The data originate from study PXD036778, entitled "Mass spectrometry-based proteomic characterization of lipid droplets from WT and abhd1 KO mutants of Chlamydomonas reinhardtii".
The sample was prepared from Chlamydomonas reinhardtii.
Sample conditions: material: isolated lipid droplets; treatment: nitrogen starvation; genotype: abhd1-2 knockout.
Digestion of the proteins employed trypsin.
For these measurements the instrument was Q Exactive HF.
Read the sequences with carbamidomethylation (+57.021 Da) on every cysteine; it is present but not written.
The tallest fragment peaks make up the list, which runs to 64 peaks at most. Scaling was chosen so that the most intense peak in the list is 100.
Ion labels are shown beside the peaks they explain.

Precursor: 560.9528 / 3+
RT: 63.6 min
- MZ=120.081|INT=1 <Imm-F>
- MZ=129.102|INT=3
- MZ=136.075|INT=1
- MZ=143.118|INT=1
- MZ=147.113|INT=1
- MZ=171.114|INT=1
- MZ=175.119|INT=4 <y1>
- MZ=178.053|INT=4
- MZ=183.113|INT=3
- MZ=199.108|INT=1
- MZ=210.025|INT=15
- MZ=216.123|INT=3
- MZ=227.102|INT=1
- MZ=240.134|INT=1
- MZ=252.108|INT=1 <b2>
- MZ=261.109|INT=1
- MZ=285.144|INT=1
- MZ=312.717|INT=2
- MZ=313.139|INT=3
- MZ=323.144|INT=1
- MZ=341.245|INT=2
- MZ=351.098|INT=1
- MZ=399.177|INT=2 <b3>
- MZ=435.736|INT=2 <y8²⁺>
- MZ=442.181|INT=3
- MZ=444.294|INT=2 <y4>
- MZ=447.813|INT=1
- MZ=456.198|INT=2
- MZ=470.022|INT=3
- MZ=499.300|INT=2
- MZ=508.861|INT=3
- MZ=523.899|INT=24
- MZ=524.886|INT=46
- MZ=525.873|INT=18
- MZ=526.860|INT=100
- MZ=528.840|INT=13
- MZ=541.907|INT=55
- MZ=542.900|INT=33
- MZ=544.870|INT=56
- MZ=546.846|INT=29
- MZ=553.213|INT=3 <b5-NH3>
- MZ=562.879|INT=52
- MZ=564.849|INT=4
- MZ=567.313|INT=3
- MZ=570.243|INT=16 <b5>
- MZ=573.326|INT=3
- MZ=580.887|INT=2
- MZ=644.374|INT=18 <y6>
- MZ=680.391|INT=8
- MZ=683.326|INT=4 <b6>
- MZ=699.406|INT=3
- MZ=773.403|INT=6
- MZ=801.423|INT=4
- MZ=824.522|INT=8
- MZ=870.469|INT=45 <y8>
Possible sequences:
- NHFNGLQPEAEAVVR, 99%
Monoisotopic mass: 1679.8380 Da
Precursor mass error: -0.8 ppm
Cleavages seen: 8 of 14
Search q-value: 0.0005
Protein match: Sulfotransferase (CHLRE_08g358547v5, A0A2K3DG96)
Residues: 72-86
Measured neutral mass: 1679.837 Da